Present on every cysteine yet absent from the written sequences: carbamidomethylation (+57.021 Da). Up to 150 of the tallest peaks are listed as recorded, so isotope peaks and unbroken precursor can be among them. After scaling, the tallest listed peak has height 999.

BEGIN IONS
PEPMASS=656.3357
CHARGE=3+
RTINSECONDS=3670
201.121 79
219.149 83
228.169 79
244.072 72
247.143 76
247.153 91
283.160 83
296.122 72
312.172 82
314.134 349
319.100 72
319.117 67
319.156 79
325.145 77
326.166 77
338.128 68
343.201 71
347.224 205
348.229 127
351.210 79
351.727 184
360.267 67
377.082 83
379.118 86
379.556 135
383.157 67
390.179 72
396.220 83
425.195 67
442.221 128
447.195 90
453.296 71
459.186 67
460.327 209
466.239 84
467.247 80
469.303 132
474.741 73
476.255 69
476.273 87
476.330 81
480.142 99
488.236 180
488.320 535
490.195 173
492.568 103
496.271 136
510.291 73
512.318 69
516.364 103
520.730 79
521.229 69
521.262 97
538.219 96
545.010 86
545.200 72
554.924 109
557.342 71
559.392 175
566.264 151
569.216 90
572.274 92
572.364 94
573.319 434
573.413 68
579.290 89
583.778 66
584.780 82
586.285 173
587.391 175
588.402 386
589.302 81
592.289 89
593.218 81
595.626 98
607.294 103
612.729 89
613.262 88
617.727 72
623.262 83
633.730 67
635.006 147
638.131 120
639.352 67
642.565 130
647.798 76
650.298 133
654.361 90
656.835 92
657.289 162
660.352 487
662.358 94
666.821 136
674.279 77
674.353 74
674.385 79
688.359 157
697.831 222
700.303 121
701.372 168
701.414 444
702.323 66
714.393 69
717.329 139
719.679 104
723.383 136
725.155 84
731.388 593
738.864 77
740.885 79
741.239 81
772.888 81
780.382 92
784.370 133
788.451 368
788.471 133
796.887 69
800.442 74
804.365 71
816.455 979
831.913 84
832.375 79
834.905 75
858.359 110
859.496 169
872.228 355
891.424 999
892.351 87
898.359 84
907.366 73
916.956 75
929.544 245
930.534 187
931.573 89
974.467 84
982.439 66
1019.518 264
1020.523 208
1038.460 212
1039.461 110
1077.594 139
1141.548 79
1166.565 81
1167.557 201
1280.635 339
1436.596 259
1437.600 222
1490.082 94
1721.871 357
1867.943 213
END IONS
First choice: KVFLVNDIM[+15.9949]CASPESLK [high]
Modified residues: oxidation on M9
Theoretical neutral mass: 1965.9904 Da
Precursor error: -2.6 ppm
Matched intensity: 30%
Source protein: LRRCT domain-containing protein (A0A673YVB2)
Position in protein: 302-318
Neutral mass: 1965.985 Da
Order taken from the database: K1-V2, N6-D7, S15-K17
Peaks accounted for: b(2) at 228.169 | internal SPE-H2O at 296.122 | internal SPE at 314.134 | y(3) at 347.224 | a(4) at 460.327 | y(4) at 476.273 | b(4) at 488.320 | internal NDIM[+15.9949] at 490.195 | a(5) at 559.392 | y(5) at 573.319 | b(5) at 587.391 | y(6) at 660.352 | b(12)++ at 697.831 | y(7) at 731.388 | y(14)++ at 796.887 | b(7) at 816.455 | y(8) at 891.424 | b(8) at 929.544 | y(9) at 1038.460 | y(9) iso1 at 1039.461

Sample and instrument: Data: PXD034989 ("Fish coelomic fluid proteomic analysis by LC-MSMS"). Peptides were generated by digestion with trypsin. Instrument = timsTOF Pro.